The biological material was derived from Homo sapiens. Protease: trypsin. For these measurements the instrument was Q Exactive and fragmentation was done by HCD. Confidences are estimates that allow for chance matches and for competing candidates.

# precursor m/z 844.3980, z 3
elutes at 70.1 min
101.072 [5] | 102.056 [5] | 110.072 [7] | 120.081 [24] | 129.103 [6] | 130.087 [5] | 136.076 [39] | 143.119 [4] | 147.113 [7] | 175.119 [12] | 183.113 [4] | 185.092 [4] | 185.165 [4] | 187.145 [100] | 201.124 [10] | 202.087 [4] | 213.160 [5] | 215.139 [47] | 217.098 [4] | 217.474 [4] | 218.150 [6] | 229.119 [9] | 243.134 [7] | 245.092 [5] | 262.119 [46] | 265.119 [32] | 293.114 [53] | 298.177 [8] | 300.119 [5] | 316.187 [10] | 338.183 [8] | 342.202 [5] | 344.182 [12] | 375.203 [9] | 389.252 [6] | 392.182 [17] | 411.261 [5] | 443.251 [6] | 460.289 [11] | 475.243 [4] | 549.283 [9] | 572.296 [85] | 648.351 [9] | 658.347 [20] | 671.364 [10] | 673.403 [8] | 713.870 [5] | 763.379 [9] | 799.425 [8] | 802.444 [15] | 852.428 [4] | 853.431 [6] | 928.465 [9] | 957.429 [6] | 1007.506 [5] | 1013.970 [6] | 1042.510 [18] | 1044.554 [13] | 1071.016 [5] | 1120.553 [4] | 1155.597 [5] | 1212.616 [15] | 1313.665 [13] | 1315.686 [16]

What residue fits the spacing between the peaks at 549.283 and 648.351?
Gap 99.068: valine (V), residue mass 99.068.

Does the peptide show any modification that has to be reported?
Yes, modified as follows: carbamidomethylation on C6, carbamidomethylation on C18 and a diglycine remnant of ubiquitin on K19.

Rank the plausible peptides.
1. YEVLLC[Carbamidomethyl]VQDHDDPAIDVC[Carbamidomethyl]K[GG]K (90%)

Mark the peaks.
imm Q = 101.072; imm E = 102.056; imm H = 110.072; y1-H2O = 129.103; y1-NH3 = 130.087; imm Y = 136.076; y1 = 147.113; a2 = 265.119; b2 = 293.114; int(EVL) = 342.202; y2 = 389.252; b3 = 392.182; y3 = 549.283; y4 = 648.351; y5 = 763.379; y15++ = 957.429; y16++ = 1013.970; y8 = 1044.554